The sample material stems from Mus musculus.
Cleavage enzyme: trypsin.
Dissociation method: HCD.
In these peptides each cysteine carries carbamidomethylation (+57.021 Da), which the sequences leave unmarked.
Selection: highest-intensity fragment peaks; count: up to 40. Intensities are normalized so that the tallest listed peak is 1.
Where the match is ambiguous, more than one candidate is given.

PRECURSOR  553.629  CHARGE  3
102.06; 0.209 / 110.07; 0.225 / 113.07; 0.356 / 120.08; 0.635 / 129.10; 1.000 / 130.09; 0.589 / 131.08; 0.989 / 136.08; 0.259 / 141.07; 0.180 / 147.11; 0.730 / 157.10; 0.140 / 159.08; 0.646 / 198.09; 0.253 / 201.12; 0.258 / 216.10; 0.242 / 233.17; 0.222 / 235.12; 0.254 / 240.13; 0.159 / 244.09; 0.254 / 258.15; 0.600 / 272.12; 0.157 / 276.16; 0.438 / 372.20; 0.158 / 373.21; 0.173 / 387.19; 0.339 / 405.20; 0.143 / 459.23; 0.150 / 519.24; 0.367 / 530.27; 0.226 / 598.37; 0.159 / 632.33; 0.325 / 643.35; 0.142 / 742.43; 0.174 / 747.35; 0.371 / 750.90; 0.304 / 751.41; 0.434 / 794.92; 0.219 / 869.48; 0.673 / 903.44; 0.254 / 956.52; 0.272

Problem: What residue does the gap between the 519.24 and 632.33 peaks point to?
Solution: Measured gap 113.09 versus residue mass 113.08: a match to leucine or isoleucine (L/I).

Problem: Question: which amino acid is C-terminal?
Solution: K, lysine.

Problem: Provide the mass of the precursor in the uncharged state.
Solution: 1657.865 Da; that is (m/z − 1.00728) times 3.

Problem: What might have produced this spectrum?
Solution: ASGASRIIGVDINEEK - secure

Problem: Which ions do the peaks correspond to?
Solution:
147.11 → y1
276.16 → y2
405.20 → y3
519.24 → y4
632.33 → y5
747.35 → y6
903.44 → y8
750.90 → y14^2+
159.08 → b2
216.10 → b3
530.27 → b6
643.35 → b7
129.10 → y1-18
130.09 → y1-17
258.15 → y2-18
387.19 → y3-18
141.07 → b2-18
198.09 → b3-18
131.08 → a2
157.10 → int(GV)
244.09 → int(NE)
272.12 → int(GVD)
372.20 → int(GASR)
102.06 → immonium E
751.41 → y14^2+ M+1

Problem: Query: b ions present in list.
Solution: b2, b3, b6 and b7.